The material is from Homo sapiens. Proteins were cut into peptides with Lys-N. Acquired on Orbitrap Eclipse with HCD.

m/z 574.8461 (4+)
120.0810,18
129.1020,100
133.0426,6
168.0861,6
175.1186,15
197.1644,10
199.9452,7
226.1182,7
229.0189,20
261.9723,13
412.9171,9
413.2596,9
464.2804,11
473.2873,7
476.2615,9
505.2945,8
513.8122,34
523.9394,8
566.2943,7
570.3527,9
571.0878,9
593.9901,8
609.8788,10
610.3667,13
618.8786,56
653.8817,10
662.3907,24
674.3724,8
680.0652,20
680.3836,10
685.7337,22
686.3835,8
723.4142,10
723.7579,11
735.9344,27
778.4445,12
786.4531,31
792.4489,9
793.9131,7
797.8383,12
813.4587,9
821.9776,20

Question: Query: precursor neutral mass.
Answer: 2295.355 Da, where the mass equals 4 times (m/z − 1.00728).

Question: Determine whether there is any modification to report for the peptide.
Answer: None to report.

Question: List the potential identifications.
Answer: KILGNKATFSPIVTLEPRRR
Probability: 0.99
Not ruled out: none found

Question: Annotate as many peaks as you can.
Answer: 120.08 (immonium F); 175.12 (y1); 412.92 (y10^3+); 464.28 (y7^2+); 505.29 (y8-NH3^2+); 513.81 (y8^2+); 570.35 (y9^2+); 609.88 (y10-H2O^2+); 610.37 (y10-NH3^2+); 618.88 (y10^2+); 653.88 (y11-NH3^2+); 662.39 (y11^2+); 685.73 (y18^3+); 723.41 (y19^3+); 735.93 (b14^2+); 786.45 (y13^2+); 813.46 (y14-NH3^2+); 821.98 (y14^2+)

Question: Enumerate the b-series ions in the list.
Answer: b14.

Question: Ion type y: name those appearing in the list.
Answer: y1, y7, y8, y9, y10, y11, y13, y14, y18 and y19.

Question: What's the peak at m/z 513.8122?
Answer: What appears at m/z 513.8122 is y8^2+, namely the last 8 residues (VTLEPRRR), charge 2+.